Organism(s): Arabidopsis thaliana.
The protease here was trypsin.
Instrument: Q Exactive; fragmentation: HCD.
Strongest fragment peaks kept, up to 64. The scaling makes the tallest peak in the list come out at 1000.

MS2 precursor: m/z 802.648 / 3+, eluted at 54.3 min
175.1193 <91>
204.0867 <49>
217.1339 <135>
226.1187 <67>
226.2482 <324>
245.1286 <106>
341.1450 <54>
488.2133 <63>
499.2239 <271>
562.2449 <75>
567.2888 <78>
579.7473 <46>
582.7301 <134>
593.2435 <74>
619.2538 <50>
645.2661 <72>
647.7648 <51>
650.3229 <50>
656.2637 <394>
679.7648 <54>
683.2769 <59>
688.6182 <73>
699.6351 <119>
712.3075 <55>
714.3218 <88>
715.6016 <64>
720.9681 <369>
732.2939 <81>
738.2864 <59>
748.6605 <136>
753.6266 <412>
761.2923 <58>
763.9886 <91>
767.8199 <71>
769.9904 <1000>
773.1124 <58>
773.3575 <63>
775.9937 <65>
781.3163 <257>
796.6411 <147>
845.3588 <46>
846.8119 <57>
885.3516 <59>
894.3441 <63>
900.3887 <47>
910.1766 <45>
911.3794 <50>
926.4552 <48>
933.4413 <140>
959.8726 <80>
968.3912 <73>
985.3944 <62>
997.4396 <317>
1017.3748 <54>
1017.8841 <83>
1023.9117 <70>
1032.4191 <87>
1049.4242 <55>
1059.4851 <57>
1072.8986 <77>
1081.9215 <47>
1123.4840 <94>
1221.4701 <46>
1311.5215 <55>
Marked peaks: 175.1193 y1 | 567.2888 y5 | 714.3218 y6 | 900.3887 y8 | 997.4396 y9 | 499.2239 y9++ | 582.7301 y10++ | 1221.4701 y11 | 679.7648 y12++ | 761.2923 y13++ | 894.3441 y15++ | 959.8726 y16++ | 1017.3748 y17++ | 753.6266 y19+++ | 245.1286 b2 | 488.2133 b4 | 619.2538 b5 | 885.3516 b7 | 593.2435 b9++ | 846.8119 b14++ | 650.3229 y6-CH4SO | 933.4413 y9-CH4SO | 1123.4840 y11-H3PO4 | 562.2449 y11-H3PO4++ | 647.7648 y12-CH4SO++ | 712.3075 y13-H3PO4++ | 845.3588 y15-H3PO4++ | 968.3912 y17-H3PO4++ | 1032.4191 y18-H3PO4++ | 1072.8986 y18-NH3++ | 1311.5215 b11-H3PO4 | 656.2637 b11-H3PO4++ | 217.1339 a2 | 769.9904 precursor-H3PO4+++ | 781.3163 precursor-CH4SO+++ | 796.6411 precursor-H2O+++ | 226.1187 int. PQ | 341.1450 int. PQD | 738.2864 int. PQDMHE | 1017.8841 y17++ iso1
Proposed peptide: FPQDMHEYHGS[Phospho]PGEM[Oxidation]GTSFR
Certainty: very strong
Other contenders: nothing close
Molecular formula: C100H141N28O36PS2 | Calculated monoisotopic mass: 2404.9242 Da | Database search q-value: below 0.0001 | Measured neutral mass: 2404.922 Da | Order taken from the database: H6-E7, G13-E14, G16-F19